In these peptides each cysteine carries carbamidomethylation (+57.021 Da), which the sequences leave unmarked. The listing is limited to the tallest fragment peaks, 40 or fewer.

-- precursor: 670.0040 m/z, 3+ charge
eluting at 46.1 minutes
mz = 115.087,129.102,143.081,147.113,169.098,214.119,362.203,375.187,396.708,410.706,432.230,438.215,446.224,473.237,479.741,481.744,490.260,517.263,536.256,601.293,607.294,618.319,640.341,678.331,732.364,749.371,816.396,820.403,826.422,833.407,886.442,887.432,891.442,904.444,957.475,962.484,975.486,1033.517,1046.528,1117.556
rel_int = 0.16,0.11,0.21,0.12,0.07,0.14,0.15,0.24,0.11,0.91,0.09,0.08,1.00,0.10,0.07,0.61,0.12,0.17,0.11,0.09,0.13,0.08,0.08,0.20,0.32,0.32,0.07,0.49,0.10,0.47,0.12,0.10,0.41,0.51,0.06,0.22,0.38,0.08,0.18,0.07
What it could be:
1) AQQHAAAAAAAAAATNQQGSAK - 0.99
Modifications: none; Mass error: +1.0 ppm; Share of listed intensity explained: 91%; Cleavages seen: 15 of 21; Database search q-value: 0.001; Protein: F-box-like/WD repeat-containing protein TBL1XR1 (Tbl1xr1, Q8BHJ5); Protein positions: 104-125; Species: Mus musculus; Peptide ends: one end was not made by the enzyme
Fragment ions: 446.224 is b10 2+, 410.706 is b9 2+, 481.744 is b11 2+, 904.444 is y9, 820.403 is b9, 833.407 is y8, 891.442 is b10, 975.486 is y10, 732.364 is y7, 749.371 is b8, 375.187 is b8 2+, 962.484 is b11, 143.081 is internal AA, 678.331 is b7, 1046.528 is y11, 517.263 is b12 2+, 115.087 is internal AA-CO, 362.203 is y4, 214.119 is internal AAA, 607.294 is b6, 886.442 is y9-H2O, 147.113 is y1, 490.260 is y5, 536.256 is b5, 129.102 is y1-H2O, 473.237 is y5-NH3, 601.293 is y6-NH3, 1033.517 is b12, 618.319 is y6, 1117.556 is y12, 957.475 is y10-H2O

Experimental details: Sampled organism(s): Mus musculus. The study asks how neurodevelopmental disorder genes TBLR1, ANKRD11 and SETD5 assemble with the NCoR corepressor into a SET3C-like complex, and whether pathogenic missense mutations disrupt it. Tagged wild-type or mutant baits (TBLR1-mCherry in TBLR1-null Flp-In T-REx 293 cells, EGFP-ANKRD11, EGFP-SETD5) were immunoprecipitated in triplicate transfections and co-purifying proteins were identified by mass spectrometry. The sample: strain: Flp-In T-REx 293; material: cells; genotype: TBLR1 knockout; treatment: bait: wild-type TBLR1-mCherry. Protease used: trypsin. Method used for fragmentation: HCD.